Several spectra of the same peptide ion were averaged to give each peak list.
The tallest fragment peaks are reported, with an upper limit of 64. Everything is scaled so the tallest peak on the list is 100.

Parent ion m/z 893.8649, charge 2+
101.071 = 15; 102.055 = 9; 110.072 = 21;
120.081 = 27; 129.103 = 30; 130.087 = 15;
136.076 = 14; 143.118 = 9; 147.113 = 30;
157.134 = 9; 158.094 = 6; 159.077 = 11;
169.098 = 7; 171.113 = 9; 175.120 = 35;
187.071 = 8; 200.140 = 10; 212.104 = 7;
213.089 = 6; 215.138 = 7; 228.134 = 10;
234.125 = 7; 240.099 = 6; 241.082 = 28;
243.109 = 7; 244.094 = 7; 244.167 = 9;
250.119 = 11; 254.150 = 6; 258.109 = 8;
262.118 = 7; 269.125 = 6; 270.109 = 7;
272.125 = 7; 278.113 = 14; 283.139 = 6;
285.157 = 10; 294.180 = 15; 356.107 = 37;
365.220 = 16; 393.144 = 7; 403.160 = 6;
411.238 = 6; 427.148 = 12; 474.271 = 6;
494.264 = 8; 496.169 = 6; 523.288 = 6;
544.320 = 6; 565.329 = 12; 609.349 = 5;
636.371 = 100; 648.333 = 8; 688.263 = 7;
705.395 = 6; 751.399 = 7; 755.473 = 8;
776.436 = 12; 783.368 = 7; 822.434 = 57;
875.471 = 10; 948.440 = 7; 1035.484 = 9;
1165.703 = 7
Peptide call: Q[-17.0265]EDANFSNN[+0.9840]AM[+15.9949]AEAFK
Estimated probability: 0.45
Also possible: Q[-17.0265]EDANFSN[+0.9840]NAM[+15.9949]AEAFK, probability 0.30; Q[-17.0265]EDAN[+0.9840]FSNNAM[+15.9949]AEAFK, probability 0.25
From protein: Small ribosomal subunit protein bS1 (rpsA, P0AG67)
Position in protein: 537-552
Protein's organism: Escherichia coli
Fragment annotation for the first candidate:
- 356.107: b3
- 129.103: y1-H2O
- 147.113: y1
- 241.082: b2
- 120.081: immonium F
- 365.220: y3
- 294.180: y2
- 130.087: y1-NH3
- 427.148: b4
- 1035.484: y10-CH4SO
- 102.055: immonium E
- 494.264: y4
- 648.333: y6-CH4SO
- 783.368: y7
- 688.263: b6
- 272.125: int AEA
- 948.440: y9-CH4SO
- 213.089: a2

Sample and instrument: Derived from Escherichia coli. Precursor fragmentation: HCD.